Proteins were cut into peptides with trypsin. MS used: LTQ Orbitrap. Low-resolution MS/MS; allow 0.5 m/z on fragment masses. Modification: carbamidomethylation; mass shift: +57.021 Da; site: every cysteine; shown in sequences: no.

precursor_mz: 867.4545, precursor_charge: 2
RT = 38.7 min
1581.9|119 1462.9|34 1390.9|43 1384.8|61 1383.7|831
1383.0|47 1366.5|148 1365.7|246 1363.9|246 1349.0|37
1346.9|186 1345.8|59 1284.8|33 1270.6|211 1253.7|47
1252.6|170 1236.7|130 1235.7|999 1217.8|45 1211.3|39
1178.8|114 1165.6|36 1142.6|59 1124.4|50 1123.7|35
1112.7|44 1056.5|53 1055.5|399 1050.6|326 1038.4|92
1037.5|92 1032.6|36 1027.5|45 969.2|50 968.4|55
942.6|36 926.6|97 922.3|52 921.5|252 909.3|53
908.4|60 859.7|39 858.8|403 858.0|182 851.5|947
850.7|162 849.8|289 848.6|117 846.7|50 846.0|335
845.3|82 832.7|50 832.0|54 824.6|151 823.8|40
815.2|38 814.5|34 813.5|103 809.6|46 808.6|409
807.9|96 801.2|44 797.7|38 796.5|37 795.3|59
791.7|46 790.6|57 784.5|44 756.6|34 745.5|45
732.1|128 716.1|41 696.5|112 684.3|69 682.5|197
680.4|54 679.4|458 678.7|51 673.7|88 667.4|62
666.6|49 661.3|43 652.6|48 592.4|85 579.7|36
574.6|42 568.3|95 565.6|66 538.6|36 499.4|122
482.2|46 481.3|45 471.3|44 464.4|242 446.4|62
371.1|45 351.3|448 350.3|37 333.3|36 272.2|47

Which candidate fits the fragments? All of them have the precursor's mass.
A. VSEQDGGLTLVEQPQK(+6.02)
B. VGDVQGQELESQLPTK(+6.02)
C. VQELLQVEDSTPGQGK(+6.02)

(B)
b and y ion matches: 2 for A, 24 for B and 3 for C.

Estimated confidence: secure
Assigned peaks: {"272.2": "b3+", "333.3": "y3-H2O+", "351.3": "y3+", "371.1": "b4+", "464.4": "y4+", "471.3": "a5+", "481.3": "b5-H2O+", "482.2": "b5-NH3+", "499.4": "b5+", "592.4": "y5+", "667.4": "b7-NH3+", "679.4": "y6+", "680.4": "y6+ isotope", "682.5": "y12++", "684.3": "b7+", "732.1": "y13++", "795.3": "b8-H2O+", "808.6": "y7+", "809.6": "y7+ isotope", "813.5": "b8+", "814.5": "b8+ isotope", "858.8": "parent-H2O++", "908.4": "b9-H2O+", "921.5": "y8+", "922.3": "y8+ isotope", "926.6": "b9+", "1032.6": "y9-H2O+", "1037.5": "b10-H2O+", "1038.4": "b10-NH3+", "1050.6": "y9+", "1055.5": "b10+", "1056.5": "b10+ isotope", "1124.4": "b11-H2O+", "1142.6": "b11+", "1178.8": "y10+", "1235.7": "y11+", "1236.7": "y11+ isotope", "1252.6": "b12-H2O+", "1270.6": "b12+", "1363.9": "y12+", "1365.7": "b13-H2O+", "1383.7": "b13+", "1384.8": "b13+ isotope", "1462.9": "y13+"}